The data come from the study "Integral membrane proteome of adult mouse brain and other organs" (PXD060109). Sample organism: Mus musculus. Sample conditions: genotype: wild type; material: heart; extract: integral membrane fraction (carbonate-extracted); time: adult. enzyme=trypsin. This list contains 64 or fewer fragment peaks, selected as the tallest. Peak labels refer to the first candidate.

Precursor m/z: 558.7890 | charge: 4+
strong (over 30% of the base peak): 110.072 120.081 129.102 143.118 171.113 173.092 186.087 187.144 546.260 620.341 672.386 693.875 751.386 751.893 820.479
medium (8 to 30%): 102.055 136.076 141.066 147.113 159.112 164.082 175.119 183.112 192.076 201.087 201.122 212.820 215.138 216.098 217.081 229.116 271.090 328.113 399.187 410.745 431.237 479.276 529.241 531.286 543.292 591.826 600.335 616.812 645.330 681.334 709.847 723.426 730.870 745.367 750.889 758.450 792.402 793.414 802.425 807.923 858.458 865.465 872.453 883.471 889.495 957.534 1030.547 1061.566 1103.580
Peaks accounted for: 175.12 is y1 | 723.43 is y7 | 820.48 is y8 | 410.75 is y8++ | 957.53 is y9 | 479.28 is y9++ | 543.29 is y10++ | 591.83 is y11++ | 620.34 is y12++ | 693.88 is y13++ | 751.39 is y14++ | 807.92 is y15++ | 858.46 is y16++ | 171.11 is b2 | 143.12 is a2 | 183.11 is int(VT-H2O) | 187.14 is int(TL-CO) | 201.12 is int(VT) | 215.14 is int(TL) | 216.10 is int(TN) | 229.12 is int(LN[+0.9840]) | 110.07 is immonium H | 120.08 is immonium F | 751.89 is y14++ M+1
Match: AVTNMTLN[+0.9840]FGPQHPAAHGVLR
Chance of being right: 95%
PTMs: deamidation on N8
Calculated monoisotopic mass: 2231.1270 Da
Error: -0.0 ppm
Explained intensity: 50%
From protein: NADH dehydrogenase [ubiquinone] iron-sulfur protein 2, mitochondrial (Ndufs2, Q91WD5)
Residues: 76-96
Residues the ladder does not order: A1-V2, T3-M5, A15-L20